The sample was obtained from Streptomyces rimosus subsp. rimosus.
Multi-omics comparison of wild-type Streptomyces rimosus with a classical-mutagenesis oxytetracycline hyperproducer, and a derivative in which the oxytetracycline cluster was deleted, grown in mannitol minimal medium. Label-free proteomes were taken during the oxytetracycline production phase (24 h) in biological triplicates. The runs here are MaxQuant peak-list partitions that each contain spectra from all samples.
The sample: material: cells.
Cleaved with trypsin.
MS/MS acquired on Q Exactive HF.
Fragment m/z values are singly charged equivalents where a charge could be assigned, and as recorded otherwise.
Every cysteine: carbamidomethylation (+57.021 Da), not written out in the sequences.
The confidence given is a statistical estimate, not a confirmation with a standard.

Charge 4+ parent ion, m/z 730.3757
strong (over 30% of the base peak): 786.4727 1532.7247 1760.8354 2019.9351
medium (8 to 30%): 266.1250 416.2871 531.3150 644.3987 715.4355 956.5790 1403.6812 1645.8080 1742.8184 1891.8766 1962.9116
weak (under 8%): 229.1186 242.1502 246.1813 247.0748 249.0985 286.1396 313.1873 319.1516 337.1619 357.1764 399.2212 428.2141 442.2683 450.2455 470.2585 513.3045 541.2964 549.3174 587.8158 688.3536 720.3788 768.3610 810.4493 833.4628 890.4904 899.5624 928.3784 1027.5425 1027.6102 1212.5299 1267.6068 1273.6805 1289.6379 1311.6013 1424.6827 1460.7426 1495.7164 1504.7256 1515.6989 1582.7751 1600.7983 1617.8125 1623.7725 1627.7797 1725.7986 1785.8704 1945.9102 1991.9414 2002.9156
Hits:
- HQAIVGNIGHFDNEIDMAGLAAIDGIVK	secure
PTMs: none
Mass error: -0.7 ppm
Intensity explained: 89%
Backbone bonds with an ion: 23 of 27
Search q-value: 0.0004
Protein: Adenosylhomocysteinase (ahcY, A0ABY3Z5Q4)
Position in protein: 344-371
Residues whose order the peaks leave open: H1-Q2, G6-N7, G25-I26, V27-K28
Matched peaks: {"y2": 246.1813, "y4": 416.2871, "y5": 531.3150, "y6": 644.3987, "y7": 715.4355, "y8": 786.4727, "y9": 899.5624, "y10": 956.5790, "y11": 1027.6102, "y13": 1273.6805, "b2": 266.1250, "b3": 337.1619, "b4": 450.2455, "b5": 549.3174, "b7": 720.3788, "b8": 833.4628, "b9": 890.4904, "b10": 1027.5425, "b11(2+)": 587.8158, "b12": 1289.6379, "b13": 1403.6812, "b14": 1532.7247, "b15": 1645.8080, "b16": 1760.8354, "b17": 1891.8766, "b18": 1962.9116, "b19": 2019.9351, "y5-H2O": 513.3045, "b2-NH3": 249.0985, "b3-H2O": 319.1516, "b14-NH3": 1515.6989, "b16-H2O": 1742.8184, "b19-NH3": 2002.9156, "a14": 1504.7256, "a15": 1617.8125, "a19": 1991.9414, "internal ID": 229.1186, "internal AGL": 242.1502, "internal DM": 247.0748, "internal IDG": 286.1396, "internal QAI": 313.1873, "internal NEI": 357.1764, "internal IDGI": 399.2212}